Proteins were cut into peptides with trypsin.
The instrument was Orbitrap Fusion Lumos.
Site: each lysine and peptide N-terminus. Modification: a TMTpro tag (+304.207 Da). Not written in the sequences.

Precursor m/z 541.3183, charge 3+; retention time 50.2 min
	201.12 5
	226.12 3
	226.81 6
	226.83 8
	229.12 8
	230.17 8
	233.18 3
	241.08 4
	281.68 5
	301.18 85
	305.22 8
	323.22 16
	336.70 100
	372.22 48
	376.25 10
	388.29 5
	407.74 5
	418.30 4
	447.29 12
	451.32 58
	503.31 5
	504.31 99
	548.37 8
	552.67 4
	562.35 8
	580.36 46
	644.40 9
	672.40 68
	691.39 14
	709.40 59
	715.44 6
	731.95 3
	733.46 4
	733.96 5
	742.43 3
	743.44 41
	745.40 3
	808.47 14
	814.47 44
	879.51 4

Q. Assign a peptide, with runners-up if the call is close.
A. AAGPAAAVEEK - 99%

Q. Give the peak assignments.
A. 201.12: VE-CO internal, 226.12: AGP internal, 229.12: VE internal, 281.68: y2-H2O(2+), 305.22: cleaved tag, 376.25: b1, 447.29: b2, 451.32: y1, 504.31: b3, 562.35: y2-H2O, 580.36: y2, 644.40: a5, 672.40: b5, 691.39: y3-H2O, 709.40: y3, 715.44: a6, 743.44: b6, 808.47: y4, 814.47: b7, 879.51: y5

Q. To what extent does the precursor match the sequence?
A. Since the calculated m/z is 541.3183, the error works out to -0.1 ppm.

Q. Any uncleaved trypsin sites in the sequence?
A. No, none.